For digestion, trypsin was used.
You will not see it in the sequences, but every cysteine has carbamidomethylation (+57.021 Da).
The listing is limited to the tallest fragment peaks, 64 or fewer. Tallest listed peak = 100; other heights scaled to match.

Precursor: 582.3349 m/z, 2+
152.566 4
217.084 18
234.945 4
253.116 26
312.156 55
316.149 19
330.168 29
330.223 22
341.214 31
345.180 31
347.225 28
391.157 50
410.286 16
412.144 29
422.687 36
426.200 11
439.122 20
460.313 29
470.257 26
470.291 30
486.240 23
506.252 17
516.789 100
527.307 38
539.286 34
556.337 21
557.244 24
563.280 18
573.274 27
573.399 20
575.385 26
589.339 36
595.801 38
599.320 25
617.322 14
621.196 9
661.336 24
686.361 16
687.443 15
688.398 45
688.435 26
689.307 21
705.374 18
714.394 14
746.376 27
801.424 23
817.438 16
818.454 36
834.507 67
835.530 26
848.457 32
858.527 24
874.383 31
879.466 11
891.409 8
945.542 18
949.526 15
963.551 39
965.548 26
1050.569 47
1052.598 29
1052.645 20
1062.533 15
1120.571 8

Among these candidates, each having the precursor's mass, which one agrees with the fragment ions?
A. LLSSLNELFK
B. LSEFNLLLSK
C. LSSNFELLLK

Pick B, LSEFNLLLSK. Matched ions (b and y): 1 for A, 9 for B and 2 for C.

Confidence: confident
Marked peaks:
m/z 312.16: b3-H2O
m/z 330.17: b3
m/z 347.23: y3
m/z 460.31: y4
m/z 516.79: y9-H2O++
m/z 573.27: b5-H2O
m/z 573.40: y5
m/z 686.36: b6-H2O
m/z 687.44: y6
m/z 817.44: b7
m/z 834.51: y7
m/z 945.54: y8-H2O
m/z 963.55: y8
m/z 1050.57: y9